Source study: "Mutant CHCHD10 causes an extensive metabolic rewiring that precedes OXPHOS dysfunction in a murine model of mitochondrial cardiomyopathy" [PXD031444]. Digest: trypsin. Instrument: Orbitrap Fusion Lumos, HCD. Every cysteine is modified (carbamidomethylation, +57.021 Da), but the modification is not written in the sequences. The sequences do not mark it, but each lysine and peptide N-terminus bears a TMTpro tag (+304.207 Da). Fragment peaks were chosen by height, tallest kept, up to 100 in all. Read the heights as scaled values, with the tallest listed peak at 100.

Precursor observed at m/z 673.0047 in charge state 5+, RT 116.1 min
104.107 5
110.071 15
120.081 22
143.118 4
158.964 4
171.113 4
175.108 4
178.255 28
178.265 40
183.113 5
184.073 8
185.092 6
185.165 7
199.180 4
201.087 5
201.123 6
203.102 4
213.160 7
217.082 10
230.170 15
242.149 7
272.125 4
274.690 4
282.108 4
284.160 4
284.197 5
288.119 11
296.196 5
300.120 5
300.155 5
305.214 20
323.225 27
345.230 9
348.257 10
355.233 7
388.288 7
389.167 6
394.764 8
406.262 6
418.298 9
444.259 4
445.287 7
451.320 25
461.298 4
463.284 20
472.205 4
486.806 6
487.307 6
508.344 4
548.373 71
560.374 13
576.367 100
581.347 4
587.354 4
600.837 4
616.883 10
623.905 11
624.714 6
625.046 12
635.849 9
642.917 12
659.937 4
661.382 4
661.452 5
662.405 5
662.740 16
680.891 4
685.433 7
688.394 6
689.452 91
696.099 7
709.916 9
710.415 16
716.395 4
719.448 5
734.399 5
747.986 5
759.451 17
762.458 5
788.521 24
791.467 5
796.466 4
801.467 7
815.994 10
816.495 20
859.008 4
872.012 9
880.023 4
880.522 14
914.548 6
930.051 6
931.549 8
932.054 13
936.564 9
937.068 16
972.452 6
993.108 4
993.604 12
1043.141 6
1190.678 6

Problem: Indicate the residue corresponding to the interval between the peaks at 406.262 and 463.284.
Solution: Subtraction gives 57.022, which matches the residue mass of glycine (G) (57.021).

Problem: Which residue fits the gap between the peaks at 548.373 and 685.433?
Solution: Subtraction gives 137.060, which matches the residue mass of histidine (H) (137.059).

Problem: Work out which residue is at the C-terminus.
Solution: Lysine (K).

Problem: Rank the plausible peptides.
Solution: TGIIVTTSEAVLLQLVADKDHPK
Reliability: 0.99

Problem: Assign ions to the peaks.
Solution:
b3 576.37
b4 689.45
y2 548.37
y1 451.32
b5 788.52
b2 463.28
whole tag 305.21
y8^2+ 759.45
y11^2+ isotope 937.07
y7^2+ isotope 710.42
imm H 110.07
y11^3+ isotope 625.05
int SEA 288.12
y9^2+ 815.99
y5^2+ 616.88
y11^2+ 936.56
y7^2+ 709.92
int LLQ 355.23
y3 685.43
y11^3+ 624.71
int TSEA 389.17
b1 406.26
y12^3+ 662.41
int GII 284.20
int EAV 300.16
int ADKD 734.40
y10^2+ 880.02
y2^2+ 274.69
y12^2+ 993.11

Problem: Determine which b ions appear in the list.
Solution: b1, b2, b3, b4 and b5.

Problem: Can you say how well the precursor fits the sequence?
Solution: That is an error of +0.6 ppm, since the calculated m/z is 673.0043.

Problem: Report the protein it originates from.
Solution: Isochorismatase domain-containing protein 1 (Isoc1, Q91V64), residues 254 to 276.

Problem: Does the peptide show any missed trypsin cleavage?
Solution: Missed sites: 1, after K19.